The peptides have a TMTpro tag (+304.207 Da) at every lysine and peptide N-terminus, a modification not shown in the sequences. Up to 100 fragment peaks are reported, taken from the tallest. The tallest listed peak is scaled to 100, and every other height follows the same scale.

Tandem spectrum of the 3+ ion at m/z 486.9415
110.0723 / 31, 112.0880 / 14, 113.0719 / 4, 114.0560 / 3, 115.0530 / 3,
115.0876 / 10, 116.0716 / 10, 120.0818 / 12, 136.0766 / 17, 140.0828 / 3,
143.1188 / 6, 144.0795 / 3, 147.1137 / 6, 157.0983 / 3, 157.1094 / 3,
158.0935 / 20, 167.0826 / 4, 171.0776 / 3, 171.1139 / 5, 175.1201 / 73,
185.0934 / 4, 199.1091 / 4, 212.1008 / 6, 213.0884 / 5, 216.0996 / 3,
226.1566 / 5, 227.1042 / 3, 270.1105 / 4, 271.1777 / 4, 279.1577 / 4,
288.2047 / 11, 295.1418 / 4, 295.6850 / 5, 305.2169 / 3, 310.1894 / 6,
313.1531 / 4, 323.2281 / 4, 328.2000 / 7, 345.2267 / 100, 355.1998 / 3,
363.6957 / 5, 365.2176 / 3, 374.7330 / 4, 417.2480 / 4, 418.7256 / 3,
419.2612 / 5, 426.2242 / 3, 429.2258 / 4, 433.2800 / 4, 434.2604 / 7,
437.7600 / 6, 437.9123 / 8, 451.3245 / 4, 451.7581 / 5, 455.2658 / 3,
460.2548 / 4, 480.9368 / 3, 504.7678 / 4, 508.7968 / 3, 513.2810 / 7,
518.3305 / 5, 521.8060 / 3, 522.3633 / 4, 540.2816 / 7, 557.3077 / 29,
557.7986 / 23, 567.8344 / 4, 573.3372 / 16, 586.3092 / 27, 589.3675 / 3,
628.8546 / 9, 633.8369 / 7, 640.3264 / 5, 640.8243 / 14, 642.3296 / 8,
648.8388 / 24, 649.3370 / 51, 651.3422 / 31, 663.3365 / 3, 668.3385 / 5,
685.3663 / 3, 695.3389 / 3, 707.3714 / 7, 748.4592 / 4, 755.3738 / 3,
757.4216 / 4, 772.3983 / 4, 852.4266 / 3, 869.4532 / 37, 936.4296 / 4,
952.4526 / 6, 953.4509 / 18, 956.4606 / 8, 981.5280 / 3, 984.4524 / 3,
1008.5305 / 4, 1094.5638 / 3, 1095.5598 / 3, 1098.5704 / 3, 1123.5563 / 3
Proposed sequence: ERPSQPDGLR
Confidence: 75%
Neutral mass: 1457.803 Da
Labelled peaks: y1 +R = 175.1201, y2 +L = 288.2047, y3 +G = 345.2267, y4 +D = 460.2548, y5 +P = 557.3077, y5²⁺ = 279.1577, y6 +Q = 685.3663, y7 +S = 772.3983, y8 +P = 869.4532, y9²⁺ +R = 513.2810, b1 +E = 434.2604, b2²⁺ +R = 295.6850, b5²⁺ +PSQ = 451.7581, b7²⁺ +PD = 557.7986, b8²⁺ +G = 586.3092, y1-H2O = 157.1094, y1-NH3 = 158.0935, y2-NH3 = 271.1777, y3-NH3 = 328.2000, y5-NH3 = 540.2816, y6-NH3 = 668.3385, y7-NH3 = 755.3738, y8-NH3 = 852.4266, y8-H2O²⁺ = 426.2242, y9-NH3 = 1008.5305, y9-NH3²⁺ = 504.7678, b2-NH3 = 573.3372, b4-NH3 = 757.4216, precursor-H2O³⁺ = 480.9368, int(GL-CO) = 143.1188, int(PS-CO) = 157.0983, int(PS-H2O) = 167.0826, int(GL) = 171.1139, int(PS) = 185.0934, int(PD) = 213.0884, int(SQ) = 216.0996, int(PDG) = 270.1105, int(PSQ-H2O) = 295.1418, int(PSQ) = 313.1531, imm(R-NH3) = 112.0880, whole tag = 305.2169

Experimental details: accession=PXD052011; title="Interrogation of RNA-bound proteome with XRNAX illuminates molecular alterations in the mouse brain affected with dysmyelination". Sampled organism(s): Mus musculus. Trizol phase separation; XRNAX interphase extraction after 254 nm UV crosslinking, silica purification, RNase A; trypsin digestion, on-column TMT labelling, high-pH fractionation; nano-LC PepMap C18, Q Exactive HF-X, HCD, data-dependent acquisition. Sample conditions: material: whole brain. Digestion enzyme: trypsin. Acquisition details: instrument Q Exactive HF-X, fragmentation HCD.